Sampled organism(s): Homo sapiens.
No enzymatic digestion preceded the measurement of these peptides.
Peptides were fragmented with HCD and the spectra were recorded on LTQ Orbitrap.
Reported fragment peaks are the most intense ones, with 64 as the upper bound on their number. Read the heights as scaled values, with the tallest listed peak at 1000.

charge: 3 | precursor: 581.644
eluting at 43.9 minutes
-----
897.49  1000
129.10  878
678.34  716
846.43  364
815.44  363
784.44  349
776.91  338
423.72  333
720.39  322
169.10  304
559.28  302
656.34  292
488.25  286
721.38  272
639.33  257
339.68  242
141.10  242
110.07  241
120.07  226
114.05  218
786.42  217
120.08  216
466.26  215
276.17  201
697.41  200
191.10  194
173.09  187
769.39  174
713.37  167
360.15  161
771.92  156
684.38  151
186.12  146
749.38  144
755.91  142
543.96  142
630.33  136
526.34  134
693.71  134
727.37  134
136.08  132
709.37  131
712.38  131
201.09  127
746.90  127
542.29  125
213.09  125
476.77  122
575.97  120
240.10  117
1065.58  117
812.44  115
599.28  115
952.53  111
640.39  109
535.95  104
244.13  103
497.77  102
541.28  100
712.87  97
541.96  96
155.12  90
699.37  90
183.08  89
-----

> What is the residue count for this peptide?
Its length is 17 residues.

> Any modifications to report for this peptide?
The answer is yes: acetylation on the N-terminus.

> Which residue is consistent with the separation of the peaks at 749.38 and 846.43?
The two peaks differ by 97.05; this matches proline (P), residue mass 97.05.

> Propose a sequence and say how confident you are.
- [Acetyl]-ASGNARIGKPAPDFKAT | very high, 99%

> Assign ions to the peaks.
114.05 (b1), 120.07 (y1), 120.08 (immonium F), 141.10 (int PA-CO), 169.10 (int PA), 173.09 (a2), 183.08 (b2-H2O), 186.12 (int GK), 191.10 (y2), 201.09 (b2), 213.09 (int PD), 240.10 (b3-H2O), 276.17 (int FK), 339.68 (y6²⁺), 360.15 (int PDF), 423.72 (y8²⁺), 466.26 (y4), 488.25 (int PDFK), 497.77 (b10²⁺), 543.96 (y16³⁺), 559.28 (int PDFKA), 575.97 (parent-NH3³⁺), 599.28 (b6), 630.33 (b13-H2O²⁺), 639.33 (b13²⁺), 656.34 (int PAPDFK), 678.34 (y6), 684.38 (a7), 712.38 (b7), 712.87 (b14²⁺), 713.37 (b14²⁺ 13C), 749.38 (y7), 769.39 (b8), 771.92 (y15²⁺), 776.91 (b15²⁺), 812.44 (b16²⁺), 815.44 (y16²⁺), 846.43 (y8), 897.49 (b9), 1065.58 (b11)